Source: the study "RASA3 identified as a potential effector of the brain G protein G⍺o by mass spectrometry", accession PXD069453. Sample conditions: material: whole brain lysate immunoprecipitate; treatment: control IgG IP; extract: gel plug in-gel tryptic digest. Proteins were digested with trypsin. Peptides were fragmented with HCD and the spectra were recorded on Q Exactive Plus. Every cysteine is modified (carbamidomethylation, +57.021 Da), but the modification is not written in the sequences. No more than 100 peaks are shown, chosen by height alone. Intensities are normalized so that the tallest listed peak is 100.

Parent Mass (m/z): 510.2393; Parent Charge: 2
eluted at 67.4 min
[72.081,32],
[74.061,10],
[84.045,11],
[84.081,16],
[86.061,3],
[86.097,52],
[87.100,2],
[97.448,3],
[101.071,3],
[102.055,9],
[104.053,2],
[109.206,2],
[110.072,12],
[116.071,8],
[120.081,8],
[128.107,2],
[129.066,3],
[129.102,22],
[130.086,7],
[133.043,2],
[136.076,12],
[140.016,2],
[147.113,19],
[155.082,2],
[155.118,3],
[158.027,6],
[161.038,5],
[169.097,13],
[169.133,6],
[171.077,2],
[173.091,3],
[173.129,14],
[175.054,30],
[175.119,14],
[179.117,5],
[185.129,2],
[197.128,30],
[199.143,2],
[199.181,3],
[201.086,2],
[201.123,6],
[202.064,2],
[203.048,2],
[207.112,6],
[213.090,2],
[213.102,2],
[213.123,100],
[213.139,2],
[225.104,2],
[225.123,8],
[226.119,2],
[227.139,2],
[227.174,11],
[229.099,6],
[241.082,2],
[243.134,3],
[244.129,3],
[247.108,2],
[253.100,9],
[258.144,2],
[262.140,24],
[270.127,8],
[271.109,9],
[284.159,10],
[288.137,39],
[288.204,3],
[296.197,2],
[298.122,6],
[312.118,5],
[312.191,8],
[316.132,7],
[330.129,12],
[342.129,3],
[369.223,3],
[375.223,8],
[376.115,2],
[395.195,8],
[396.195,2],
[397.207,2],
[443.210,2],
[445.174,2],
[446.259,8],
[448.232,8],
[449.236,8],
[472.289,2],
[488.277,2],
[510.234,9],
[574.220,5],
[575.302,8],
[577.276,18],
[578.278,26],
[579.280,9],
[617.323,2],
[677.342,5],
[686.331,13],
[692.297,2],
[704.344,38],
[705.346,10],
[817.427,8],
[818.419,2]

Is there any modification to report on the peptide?
Yes. Modification entry: acetylation on the N-terminus.

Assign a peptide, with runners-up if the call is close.
(ac)-CIEEAIDK
Confidence: 90%
Not ruled out: n/a

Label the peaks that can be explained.
E-H2O immonium at 84.045, K-NH3 immonium at 84.081, L/I immonium at 86.097, L/I immonium isotope at 87.100, E immonium at 102.055, y1-H2O+ at 129.102, y1-NH3+ at 130.086, C(cam) immonium at 133.043, y1+ at 147.113, a1+ at 175.054, b1+ at 203.048, y2-H2O+ at 244.129, y2+ at 262.140, a2+ at 288.137, b2-H2O+ at 298.122, internal EEA-H2O at 312.118, b2+ at 316.132, internal EEA at 330.129, y3+ at 375.223, internal IEEA at 443.210, b3+ at 445.174, y4+ at 446.259, b4+ at 574.220, y5+ at 575.302, y6-H2O+ at 686.331, y6+ at 704.344, y6+ isotope at 705.346, y7+ at 817.427

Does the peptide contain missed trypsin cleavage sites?
Count: 0.

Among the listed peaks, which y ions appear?
y1, y2, y3, y4, y5, y6 and y7.